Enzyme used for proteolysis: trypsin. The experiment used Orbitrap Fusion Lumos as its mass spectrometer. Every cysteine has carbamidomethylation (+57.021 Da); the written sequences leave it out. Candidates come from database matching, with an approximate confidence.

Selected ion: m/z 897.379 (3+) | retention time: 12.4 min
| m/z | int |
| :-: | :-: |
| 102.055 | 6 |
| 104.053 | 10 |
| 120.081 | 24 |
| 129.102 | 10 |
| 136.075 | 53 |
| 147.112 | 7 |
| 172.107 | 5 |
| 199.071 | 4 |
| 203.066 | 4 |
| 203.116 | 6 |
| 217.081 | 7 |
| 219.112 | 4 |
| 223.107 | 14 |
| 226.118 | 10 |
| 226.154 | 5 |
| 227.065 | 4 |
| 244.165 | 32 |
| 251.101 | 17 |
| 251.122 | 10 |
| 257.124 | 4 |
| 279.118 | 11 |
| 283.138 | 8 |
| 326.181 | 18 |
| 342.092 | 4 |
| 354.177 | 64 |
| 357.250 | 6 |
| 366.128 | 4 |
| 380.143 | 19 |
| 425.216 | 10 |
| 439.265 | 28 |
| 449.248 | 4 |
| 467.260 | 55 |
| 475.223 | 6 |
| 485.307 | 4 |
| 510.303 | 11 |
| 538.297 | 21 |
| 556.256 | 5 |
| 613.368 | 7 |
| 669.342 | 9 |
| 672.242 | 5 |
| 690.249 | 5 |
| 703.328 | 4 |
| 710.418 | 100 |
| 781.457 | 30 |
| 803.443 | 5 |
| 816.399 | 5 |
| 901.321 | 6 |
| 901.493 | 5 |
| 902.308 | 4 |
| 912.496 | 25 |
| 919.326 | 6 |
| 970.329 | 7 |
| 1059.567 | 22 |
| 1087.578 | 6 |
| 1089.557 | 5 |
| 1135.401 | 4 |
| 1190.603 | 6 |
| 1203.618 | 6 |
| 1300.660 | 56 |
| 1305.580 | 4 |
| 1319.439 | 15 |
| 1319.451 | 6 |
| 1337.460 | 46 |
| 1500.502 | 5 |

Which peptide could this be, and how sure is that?
EDDSKDNDSESDYMFMAPGAGAIPK
Match confidence: 99%

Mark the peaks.
102.055,a1
104.053,imm M
120.081,imm F
129.102,y1-H2O
136.075,imm Y
147.112,y1
203.066,internal DS
217.081,a2
226.118,internal APG
226.154,y2-H2O
227.065,b2-H2O
244.165,y2
251.122,internal MF-CO
257.124,internal GAGA
279.118,internal MF
283.138,internal PGAG
342.092,b3-H2O
354.177,internal PGAGA
357.250,y3
366.128,internal SDY
467.260,internal PGAGAI
485.307,y5
613.368,y7
672.242,b6-H2O
710.418,y8
781.457,y9
901.321,b8-H2O
912.496,y10
919.326,b8
1059.567,y11
1135.401,b10
1190.603,y12
1319.451,b12-H2O
1337.460,b12

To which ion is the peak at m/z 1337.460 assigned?
m/z 1337.460 is b12: the first 12 residues (EDDSKDNDSESD), charge 1+.

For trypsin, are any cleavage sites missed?
1, namely after K5.

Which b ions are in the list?
b8, b10 and b12.

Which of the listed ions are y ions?
y1, y2, y3, y5, y7, y8, y9, y10, y11 and y12.